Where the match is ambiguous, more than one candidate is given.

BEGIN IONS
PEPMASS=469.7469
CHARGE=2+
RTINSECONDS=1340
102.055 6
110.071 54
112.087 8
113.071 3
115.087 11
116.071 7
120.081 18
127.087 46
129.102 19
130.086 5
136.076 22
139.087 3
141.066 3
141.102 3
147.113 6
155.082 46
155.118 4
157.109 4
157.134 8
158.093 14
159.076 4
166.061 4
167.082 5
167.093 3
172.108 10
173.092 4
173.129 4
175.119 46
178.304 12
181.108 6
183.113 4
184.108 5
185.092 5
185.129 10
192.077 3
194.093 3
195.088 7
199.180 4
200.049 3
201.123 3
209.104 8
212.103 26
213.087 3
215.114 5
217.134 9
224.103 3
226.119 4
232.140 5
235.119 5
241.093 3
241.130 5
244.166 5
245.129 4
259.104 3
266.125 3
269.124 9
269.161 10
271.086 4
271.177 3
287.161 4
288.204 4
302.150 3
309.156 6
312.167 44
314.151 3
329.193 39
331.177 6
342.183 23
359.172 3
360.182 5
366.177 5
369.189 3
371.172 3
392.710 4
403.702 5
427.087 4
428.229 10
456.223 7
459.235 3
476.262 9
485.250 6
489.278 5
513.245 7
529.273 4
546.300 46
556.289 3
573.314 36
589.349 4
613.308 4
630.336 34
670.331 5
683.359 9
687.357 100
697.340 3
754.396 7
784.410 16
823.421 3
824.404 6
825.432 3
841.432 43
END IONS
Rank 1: PGPGGPFPGR, very high
Modified residues: none
Chemical formula: C43H63N13O11
Monoisotopic mass: 937.4770 Da
Precursor mass error: +2.4 ppm
Explained intensity: 58%
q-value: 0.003
Measured neutral mass: 937.479 Da
Cleavage: one end was not made by the enzyme
Fragment matches: Imm-R-17 at 112.09 | Imm-F at 120.08 | a2 at 127.09 | b2 at 155.08 | y1-18 at 157.11 | y1-17 at 158.09 | y1 at 175.12 | int GPG at 212.10 | y2-17 at 215.11 | int PF-28 at 217.13 | y2 at 232.14 | int PF at 245.13 | int GPGG at 269.12 | y5^2 at 287.16 | int GPF at 302.15 | b4 at 309.16 | y3-17 at 312.17 | y3 at 329.19 | int PFP at 342.18 | int GGPF at 359.17 | b5 at 366.18 | y8^2 at 392.71 | int PGGPF at 456.22 | y4-17 at 459.24 | y4 at 476.26 | y5-17 at 556.29 | y5 at 573.31 | y6-17 at 613.31 | y6 at 630.34 | y7-17 at 670.33 | y7 at 687.36 | y8 at 784.41 | y9-17 at 824.40 | y9 at 841.43

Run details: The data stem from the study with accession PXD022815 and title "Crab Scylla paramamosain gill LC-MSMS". Sampled organism(s): Scylla paramamosain. Proteolysis was carried out with trypsin. The measurements used Orbitrap Fusion Lumos as the mass spectrometer and HCD for fragmentation.